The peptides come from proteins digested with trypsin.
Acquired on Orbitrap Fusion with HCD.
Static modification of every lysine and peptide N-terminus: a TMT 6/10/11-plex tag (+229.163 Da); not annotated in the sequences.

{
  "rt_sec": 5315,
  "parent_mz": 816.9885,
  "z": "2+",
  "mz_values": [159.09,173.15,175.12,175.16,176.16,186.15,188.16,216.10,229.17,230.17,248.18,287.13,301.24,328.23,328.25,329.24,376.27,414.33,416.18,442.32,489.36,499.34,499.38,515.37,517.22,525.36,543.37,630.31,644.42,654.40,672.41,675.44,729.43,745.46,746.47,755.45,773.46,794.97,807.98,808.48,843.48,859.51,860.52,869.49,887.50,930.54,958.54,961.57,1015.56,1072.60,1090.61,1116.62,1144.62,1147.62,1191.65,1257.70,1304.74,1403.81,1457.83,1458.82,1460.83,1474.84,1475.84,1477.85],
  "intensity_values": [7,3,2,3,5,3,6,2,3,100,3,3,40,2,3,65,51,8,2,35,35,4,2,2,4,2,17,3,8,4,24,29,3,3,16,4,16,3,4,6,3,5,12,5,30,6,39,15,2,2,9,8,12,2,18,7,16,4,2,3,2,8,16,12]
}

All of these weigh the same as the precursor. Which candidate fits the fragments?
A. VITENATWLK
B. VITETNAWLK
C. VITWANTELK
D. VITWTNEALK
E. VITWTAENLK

Option B, VITETNAWLK. Count the b and y ions that match: 14 for A, 18 for B, 11 for C, 10 for D and 10 for E.

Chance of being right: 0.99
What each peak is: {"y1": 376.27, "y2": 489.36, "y3": 675.44, "y4": 746.47, "y5": 860.52, "y6": 961.57, "y7": 1090.61, "y8": 1191.65, "y9": 1304.74, "b1": 329.24, "b2": 442.32, "b3": 543.37, "b4": 672.41, "b5": 773.46, "b6": 887.50, "b7": 958.54, "b8": 1144.62, "b9": 1257.70, "y5-NH3": 843.48, "y7-H2O": 1072.60, "b3-H2O": 525.36, "b4-H2O": 654.40, "b5-H2O": 755.45, "b6-H2O": 869.49, "a1": 301.24, "a2": 414.33, "a3": 515.37, "a4": 644.42, "a5": 745.46, "a6": 859.51, "a7": 930.54, "a8": 1116.62, "parent-H2O++": 807.98, "parent-NH3++": 808.48, "int TN": 216.10, "int TNA": 287.13, "int ETNA": 416.18, "W immonium": 159.09, "whole tag": 230.17}